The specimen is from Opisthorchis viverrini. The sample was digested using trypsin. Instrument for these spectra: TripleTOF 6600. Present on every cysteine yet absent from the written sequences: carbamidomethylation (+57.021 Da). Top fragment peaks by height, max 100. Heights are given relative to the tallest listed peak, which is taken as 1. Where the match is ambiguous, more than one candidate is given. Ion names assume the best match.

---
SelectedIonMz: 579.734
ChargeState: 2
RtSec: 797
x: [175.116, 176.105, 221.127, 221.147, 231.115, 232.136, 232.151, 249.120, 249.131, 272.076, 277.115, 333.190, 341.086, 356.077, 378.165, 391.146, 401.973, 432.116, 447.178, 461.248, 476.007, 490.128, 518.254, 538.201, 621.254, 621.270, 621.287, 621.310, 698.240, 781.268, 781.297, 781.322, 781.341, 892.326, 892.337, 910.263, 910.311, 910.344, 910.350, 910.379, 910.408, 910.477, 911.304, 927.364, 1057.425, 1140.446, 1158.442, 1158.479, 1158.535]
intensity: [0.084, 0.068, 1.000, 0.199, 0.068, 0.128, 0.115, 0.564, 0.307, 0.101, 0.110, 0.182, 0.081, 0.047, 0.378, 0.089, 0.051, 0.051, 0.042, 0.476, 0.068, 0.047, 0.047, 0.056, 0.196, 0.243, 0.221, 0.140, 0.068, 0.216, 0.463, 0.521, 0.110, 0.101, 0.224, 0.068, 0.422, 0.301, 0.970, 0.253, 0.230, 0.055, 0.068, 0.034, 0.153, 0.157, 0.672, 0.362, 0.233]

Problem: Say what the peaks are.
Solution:
  175.116 y1 +R
  232.136 y2 +G
  333.190 y3 +T
  461.248 y5 +GA
  621.270 y6 +C
  781.297 y7 +C
  910.350 y8 +E
  1057.425 y9 +F
  249.120 b2 +TF
  378.165 b3 +E
  538.201 b4 +C
  698.240 b5 +C
  892.337 y8-H2O
  231.115 b2-H2O
  221.127 a2

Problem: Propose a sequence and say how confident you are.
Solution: TFECCGATGR (prob. 99%)

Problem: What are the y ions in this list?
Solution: y1, y2, y3, y5, y6, y7, y8 and y9.

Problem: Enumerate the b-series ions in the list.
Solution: b2, b3, b4 and b5.